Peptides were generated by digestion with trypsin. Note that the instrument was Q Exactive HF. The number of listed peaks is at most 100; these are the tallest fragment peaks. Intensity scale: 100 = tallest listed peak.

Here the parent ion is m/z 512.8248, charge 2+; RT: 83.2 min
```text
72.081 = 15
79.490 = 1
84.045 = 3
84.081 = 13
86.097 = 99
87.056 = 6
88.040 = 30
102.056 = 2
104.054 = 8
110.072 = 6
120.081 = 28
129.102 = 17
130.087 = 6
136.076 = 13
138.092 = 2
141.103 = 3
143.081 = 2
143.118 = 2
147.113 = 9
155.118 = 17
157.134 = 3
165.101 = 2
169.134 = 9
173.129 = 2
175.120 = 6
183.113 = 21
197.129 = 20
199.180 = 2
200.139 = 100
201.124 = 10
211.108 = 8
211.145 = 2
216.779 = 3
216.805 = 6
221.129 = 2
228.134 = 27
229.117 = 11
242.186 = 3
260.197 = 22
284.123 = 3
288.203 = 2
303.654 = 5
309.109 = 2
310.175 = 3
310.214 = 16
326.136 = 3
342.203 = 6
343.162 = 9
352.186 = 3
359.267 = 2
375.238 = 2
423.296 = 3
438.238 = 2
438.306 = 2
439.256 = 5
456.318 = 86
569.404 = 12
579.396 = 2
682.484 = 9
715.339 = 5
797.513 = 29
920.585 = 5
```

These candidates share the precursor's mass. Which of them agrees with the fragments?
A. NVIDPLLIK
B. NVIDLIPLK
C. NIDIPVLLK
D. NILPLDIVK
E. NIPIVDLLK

C

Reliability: secure, 99%
Peak identities: a2 = 200.139 | L/I immonium = 86.097 | D immonium = 88.040 | y7 = 797.513 | b2 = 228.134 | y2 = 260.197 | internal PV = 197.129 | y1-H2O = 129.102 | internal IPV = 310.214 | V immonium = 72.081 | K-NH3 immonium = 84.081 | y5 = 569.404 | internal ID = 229.117 | internal ID-CO = 201.124 | y1 = 147.113 | y6 = 682.484 | b3 = 343.162 | internal PV-CO = 169.134 | b2-NH3 = 211.108 | internal IDI = 342.203 | a1 = 87.056 | y1-NH3 = 130.087 | internal IDIP = 439.256 | y2-H2O = 242.186 | internal IPVL = 423.296 | b3-NH3 = 326.136 | internal IP = 211.145 | b4-H2O = 438.238